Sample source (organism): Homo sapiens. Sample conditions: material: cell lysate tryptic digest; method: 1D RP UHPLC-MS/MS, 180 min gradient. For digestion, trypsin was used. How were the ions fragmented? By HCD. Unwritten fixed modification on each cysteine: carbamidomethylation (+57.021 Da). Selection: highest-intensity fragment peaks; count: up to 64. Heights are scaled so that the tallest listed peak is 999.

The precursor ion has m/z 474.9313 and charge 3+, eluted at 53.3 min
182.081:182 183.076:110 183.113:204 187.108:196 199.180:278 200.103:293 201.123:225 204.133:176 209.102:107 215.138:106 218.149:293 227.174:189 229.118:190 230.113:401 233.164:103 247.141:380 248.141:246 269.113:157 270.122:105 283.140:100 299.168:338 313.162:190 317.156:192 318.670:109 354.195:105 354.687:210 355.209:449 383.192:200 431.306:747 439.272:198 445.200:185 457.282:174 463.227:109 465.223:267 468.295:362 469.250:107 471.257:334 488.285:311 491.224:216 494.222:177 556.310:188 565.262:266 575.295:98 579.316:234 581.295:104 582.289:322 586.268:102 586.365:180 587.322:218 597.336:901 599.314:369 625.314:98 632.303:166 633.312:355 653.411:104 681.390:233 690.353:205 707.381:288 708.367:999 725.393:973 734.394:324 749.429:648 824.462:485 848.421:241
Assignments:
int. AQ 200.103
y2-NH3 201.123
int. HA 209.102
y2 218.149
int. LD 229.118
y5 2+ 299.168
y6-H2O 2+ 354.195
y6-NH3 2+ 354.687
y3 355.209
b3-NH3 383.192
y4 468.295
p-NH3 3+ 469.250
b4 471.257
y5-H2O 579.316
b5-NH3 582.289
y5 597.336
b5 599.314
y6-H2O 707.381
y6-NH3 708.367
y6 725.393
y7 824.462
Match: [Carbamyl]-KLDAQVQELHAK (confidence 99%)
Error: +6.6 ppm | Intensity explained: 45% | Backbone bonds with an ion: 7 of 11 | Protein's organism: Homo sapiens | Neutral mass: 1421.772 Da | Order not fixed by the main ion series: K1-A4, A11-K12